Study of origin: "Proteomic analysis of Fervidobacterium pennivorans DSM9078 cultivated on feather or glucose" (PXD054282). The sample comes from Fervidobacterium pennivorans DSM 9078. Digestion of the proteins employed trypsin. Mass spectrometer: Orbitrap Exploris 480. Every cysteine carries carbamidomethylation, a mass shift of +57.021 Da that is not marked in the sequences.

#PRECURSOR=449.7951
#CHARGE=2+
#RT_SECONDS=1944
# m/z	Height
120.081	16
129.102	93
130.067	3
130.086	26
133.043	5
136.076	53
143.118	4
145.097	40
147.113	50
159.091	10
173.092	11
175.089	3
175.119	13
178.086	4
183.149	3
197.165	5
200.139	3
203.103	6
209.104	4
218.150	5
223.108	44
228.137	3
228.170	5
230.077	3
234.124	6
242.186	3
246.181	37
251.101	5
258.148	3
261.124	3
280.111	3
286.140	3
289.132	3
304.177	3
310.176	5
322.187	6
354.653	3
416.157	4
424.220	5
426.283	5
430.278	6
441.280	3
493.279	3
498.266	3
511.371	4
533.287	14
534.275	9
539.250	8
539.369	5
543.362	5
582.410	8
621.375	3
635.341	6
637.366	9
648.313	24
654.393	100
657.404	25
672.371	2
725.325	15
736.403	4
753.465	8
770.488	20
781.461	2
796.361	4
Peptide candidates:
1. KLNLALAR	fairly high
Explained intensity: 10% | Protein match: PAS domain S-box/diguanylate cyclase (GGDEF) domain-containing protein (Ferpe_0525, H9UAX0) | Protein's organism: Fervidobacterium pennivorans | Neutral mass: 897.576 Da
Peak labels: 175.119 (y1) | 430.278 (y4) | 543.362 (y5) | 657.404 (y6) | 770.488 (y7) | 242.186 (b2) | 753.465 (y7-NH3) | 441.280 (prec-NH3++)